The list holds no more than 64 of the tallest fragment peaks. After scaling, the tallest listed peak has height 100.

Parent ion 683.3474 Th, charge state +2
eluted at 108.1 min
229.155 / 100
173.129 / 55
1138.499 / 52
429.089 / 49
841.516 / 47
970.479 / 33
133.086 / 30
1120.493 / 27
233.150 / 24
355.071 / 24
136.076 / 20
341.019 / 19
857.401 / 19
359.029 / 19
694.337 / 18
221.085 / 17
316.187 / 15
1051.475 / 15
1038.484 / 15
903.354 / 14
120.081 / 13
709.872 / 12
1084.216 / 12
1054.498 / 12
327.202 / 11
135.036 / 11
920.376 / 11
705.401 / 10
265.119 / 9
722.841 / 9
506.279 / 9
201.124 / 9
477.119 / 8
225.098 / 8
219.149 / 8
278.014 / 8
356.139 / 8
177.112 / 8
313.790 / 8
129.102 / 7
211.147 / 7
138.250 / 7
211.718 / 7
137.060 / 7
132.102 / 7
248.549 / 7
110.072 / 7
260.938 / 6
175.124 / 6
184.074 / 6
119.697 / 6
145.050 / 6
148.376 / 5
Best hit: SHMPLQYIYTL
Probability correct: 99%
PTMs: none
Molecular formula: C64H96N14O17S
Theoretical neutral mass: 1364.6799 Da
Share of listed intensity explained: 16%
Cleavages seen: 7 of 10
Observed mass: 1364.680 Da
Order not fixed by the main ion series: S1-H2, P4-Q6
Ions assigned:
132.102: y1 +L
233.150: y2 +T
225.098: b2 +SH
356.139: b3 +M
694.337: b6 +PLQ
857.401: b7 +Y
970.479: b8 +I
110.072: immonium H
136.076: immonium Y

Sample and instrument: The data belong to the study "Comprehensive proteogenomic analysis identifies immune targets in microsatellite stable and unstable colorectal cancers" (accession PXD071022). Sample from Homo sapiens. Conditions of this sample: material: primary tumor tissue (colon); clinical group: colorectal adenocarcinoma; extract: HLA class I peptides (W6/32 immunoprecipitation). Enzyme: none (no digestion step). Acquisition instrument: Orbitrap Ascend.